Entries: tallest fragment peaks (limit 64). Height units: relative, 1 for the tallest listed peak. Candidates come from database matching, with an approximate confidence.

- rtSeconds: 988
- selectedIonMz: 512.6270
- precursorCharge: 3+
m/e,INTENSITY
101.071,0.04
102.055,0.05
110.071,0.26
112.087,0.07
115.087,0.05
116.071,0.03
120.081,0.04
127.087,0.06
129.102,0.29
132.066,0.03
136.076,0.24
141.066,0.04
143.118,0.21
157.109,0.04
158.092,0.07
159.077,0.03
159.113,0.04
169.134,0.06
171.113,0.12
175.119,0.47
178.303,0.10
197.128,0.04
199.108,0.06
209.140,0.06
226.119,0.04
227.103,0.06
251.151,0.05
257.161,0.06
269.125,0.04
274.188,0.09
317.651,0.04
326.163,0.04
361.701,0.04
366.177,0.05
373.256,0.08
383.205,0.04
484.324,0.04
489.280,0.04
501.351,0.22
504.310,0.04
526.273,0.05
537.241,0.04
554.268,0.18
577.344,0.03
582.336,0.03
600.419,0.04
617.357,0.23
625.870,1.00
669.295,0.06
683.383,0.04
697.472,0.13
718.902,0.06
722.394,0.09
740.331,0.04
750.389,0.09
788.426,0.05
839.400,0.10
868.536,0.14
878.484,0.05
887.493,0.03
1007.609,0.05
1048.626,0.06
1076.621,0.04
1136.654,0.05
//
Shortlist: {"VADPERGNPVKVVR": "99%"}
Calculated monoisotopic mass: 1534.8580 Da; Error: +0.8 ppm; Matched intensity: 63%; Bond coverage: 11 of 13; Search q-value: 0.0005; Source protein: protein-glutamine gamma-glutamyltransferase (O3P69_015979, A0AAW0T978); Taxon: Scylla paramamosain
Fragment matches:
175.119 → y1
274.188 → y2
373.256 → y3
501.351 → y4
600.419 → y5
697.472 → y6
868.536 → y8
577.344 → y10++
625.870 → y11++
683.383 → y12++
718.902 → y13++
171.113 → b2
839.400 → b8
157.109 → y1-H2O
158.092 → y1-NH3
257.161 → y2-NH3
484.324 → y4-NH3
1007.609 → y9-NH3
504.310 → y9-NH3++
1136.654 → y10-NH3
617.357 → y11-NH3++
143.118 → a2
169.134 → int PV-CO
197.128 → int PV
199.108 → int PE-CO
227.103 → int PE
269.125 → int GNP
383.205 → int PER
554.268 → int PERGN
102.055 → Imm-E
112.087 → Imm-R-NH3

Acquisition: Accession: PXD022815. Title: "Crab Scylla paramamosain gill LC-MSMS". The sample was sourced from Scylla paramamosain. The protein sample was treated with trypsin for digestion. Mass spectrometer: Orbitrap Fusion Lumos. Fragmentation method: HCD.